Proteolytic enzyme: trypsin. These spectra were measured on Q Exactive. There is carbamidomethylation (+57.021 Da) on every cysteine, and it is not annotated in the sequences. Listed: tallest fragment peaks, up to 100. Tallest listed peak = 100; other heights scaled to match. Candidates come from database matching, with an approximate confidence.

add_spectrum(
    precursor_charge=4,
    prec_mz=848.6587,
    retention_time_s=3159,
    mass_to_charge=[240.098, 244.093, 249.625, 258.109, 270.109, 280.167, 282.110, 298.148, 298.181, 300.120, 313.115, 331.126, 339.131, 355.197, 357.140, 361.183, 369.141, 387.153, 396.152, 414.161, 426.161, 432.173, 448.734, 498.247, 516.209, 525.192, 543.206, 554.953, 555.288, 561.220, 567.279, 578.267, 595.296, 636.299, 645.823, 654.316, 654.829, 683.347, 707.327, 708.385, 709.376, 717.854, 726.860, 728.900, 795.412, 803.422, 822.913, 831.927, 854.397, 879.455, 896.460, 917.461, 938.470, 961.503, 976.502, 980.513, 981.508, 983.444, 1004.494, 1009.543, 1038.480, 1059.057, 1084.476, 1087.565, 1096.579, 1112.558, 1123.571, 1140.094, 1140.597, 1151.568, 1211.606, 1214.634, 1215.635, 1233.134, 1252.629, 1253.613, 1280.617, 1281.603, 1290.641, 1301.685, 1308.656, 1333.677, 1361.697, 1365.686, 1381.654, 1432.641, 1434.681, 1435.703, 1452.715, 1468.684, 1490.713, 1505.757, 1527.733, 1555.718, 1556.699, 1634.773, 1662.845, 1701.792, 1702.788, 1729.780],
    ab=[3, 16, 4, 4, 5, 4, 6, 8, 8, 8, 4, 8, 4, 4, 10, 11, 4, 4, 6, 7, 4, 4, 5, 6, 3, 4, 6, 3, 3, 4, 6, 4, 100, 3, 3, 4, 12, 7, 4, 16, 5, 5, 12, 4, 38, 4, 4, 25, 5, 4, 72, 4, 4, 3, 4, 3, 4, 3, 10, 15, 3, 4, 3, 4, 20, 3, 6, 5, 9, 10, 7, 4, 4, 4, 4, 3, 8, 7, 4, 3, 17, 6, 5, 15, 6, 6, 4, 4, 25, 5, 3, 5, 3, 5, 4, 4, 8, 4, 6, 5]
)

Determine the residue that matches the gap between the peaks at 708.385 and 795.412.
The observed gap, 87.027, agrees with the residue mass of serine (S), 87.032.

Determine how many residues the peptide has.
Residues: 31.

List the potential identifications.
SSSSTEFSNWYRPSIPISGPDSLTSLPHGER (confidence 99%)

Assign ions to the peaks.
244.093  b3-H2O
249.625  y4 2+
270.109  int(GPD)
282.110  int(PDS-H2O)
298.148  y5 2+
300.120  int(PDS)
331.126  b4-H2O
355.197  int(PISG)
357.140  int(SGPD)
361.183  y3
432.173  b5-H2O
448.734  y8 2+
498.247  y4
554.953  y16 3+
555.288  y16 3+ isotope
561.220  b6-H2O
567.279  int(PISGPD)
578.267  y5-NH3
595.296  y5
645.823  y12-H2O 2+
654.829  y12 2+
683.347  y13 2+
708.385  y6
717.854  y14-H2O 2+
726.860  y14 2+
795.412  y7
822.913  y16-H2O 2+
831.927  y16 2+
879.455  y17-H2O 2+
896.460  y8
938.470  y25 3+
980.513  y19 2+
1009.543  y9
1096.579  y10
1140.094  y21 2+
1140.597  y21 2+ isotope
1211.606  y11
1233.134  y22 2+
1290.641  y12-H2O
1308.656  y12
1333.677  y24 2+
1365.686  y13
1452.715  y14
1662.845  y16
1701.792  a15
1702.788  a15 isotope
1729.780  b15

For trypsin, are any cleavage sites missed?
Count: 0.

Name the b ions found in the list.
b15.